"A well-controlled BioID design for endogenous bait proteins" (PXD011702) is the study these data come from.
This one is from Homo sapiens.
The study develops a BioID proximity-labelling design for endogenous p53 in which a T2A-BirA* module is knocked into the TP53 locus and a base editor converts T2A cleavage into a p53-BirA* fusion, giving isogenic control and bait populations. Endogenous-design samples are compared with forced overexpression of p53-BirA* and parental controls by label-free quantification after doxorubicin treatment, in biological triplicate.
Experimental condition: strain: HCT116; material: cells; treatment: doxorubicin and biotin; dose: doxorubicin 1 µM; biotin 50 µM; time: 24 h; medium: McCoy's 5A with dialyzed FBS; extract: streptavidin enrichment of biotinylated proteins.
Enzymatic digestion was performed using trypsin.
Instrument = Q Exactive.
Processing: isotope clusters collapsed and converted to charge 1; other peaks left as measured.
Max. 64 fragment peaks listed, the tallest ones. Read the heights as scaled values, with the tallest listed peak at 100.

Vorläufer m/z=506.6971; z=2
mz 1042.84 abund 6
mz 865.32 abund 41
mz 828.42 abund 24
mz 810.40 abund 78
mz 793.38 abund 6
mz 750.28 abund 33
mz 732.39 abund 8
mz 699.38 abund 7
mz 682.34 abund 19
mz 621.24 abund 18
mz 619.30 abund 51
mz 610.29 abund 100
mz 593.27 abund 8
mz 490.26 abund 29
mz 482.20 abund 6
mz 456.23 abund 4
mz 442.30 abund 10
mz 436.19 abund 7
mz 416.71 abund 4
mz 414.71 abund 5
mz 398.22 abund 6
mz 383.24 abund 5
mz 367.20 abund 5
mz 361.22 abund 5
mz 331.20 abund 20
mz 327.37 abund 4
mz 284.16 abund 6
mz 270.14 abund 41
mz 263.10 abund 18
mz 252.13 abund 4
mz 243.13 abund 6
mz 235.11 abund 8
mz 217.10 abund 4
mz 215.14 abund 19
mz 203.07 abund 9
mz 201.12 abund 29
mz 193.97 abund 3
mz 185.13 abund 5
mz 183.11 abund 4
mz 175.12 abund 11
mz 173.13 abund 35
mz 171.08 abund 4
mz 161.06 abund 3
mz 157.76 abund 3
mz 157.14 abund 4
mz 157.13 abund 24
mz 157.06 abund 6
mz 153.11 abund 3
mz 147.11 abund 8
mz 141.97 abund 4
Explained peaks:
175.12: y1
621.24: y5
750.28: y6
865.32: y7
263.10: b2
235.11: a2
Ranked matches:
#1 FDEDSEDR (confidence 0.98)
PTMs: none
Chemical formula: C40H57N11O20
Calculated monoisotopic mass: 1011.3781 Da
Precursor mass error: +1.5 ppm
Share of listed intensity explained: 17%
Bond coverage: 4 of 7
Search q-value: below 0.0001
Protein match: Septin-9 (SEPTIN9, Q9UHD8)
Residues: 478-485
Protein's organism: Homo sapiens
Residues the ladder does not order: D4-D7